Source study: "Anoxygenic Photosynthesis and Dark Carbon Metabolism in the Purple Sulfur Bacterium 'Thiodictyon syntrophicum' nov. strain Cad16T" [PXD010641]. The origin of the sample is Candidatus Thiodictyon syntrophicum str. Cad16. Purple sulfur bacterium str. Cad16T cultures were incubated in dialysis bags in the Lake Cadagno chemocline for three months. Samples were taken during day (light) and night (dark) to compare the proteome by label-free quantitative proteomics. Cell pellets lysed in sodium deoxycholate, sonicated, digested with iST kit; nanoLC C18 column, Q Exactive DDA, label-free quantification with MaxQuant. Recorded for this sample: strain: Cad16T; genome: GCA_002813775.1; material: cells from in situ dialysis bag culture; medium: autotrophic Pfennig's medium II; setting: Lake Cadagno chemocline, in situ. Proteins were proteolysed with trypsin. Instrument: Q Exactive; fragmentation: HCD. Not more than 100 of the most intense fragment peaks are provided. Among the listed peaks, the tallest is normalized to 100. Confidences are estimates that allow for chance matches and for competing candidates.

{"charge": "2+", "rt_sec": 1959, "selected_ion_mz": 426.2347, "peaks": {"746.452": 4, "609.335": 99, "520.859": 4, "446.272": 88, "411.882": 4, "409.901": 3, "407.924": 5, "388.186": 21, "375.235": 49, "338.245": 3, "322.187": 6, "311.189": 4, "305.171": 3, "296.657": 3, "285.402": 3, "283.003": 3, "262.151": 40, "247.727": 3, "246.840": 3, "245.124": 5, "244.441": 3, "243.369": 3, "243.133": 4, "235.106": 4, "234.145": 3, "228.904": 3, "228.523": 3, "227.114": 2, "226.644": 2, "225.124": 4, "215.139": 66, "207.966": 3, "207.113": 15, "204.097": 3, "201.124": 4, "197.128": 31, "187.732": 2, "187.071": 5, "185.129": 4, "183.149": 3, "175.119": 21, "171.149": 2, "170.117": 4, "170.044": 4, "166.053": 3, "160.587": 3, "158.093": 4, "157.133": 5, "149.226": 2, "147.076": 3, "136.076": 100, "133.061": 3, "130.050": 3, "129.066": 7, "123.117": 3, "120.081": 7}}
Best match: EIYAISR
ID confidence: 99%
Chemical formula: C38H62N10O12; Mass error: -0.0 ppm; Matched intensity: 78%; Source protein: Histidine--tRNA ligase (hisS, A0A2K8U300); Taxon: Candidatus Thiodictyon
Fragment ions: 136.076 = immonium Y | 157.133 = internal AI-CO | 158.093 = y1-NH3 | 175.119 = y1 | 185.129 = internal AI | 201.124 = internal IS | 207.113 = internal YA-CO | 215.139 = a2 | 225.124 = b2-H2O | 235.106 = internal YA | 243.133 = b2 | 245.124 = y2-NH3 | 262.151 = y2 | 296.657 = y5-NH3++ | 305.171 = y5++ | 375.235 = y3 | 388.186 = b3-H2O | 446.272 = y4 | 609.335 = y5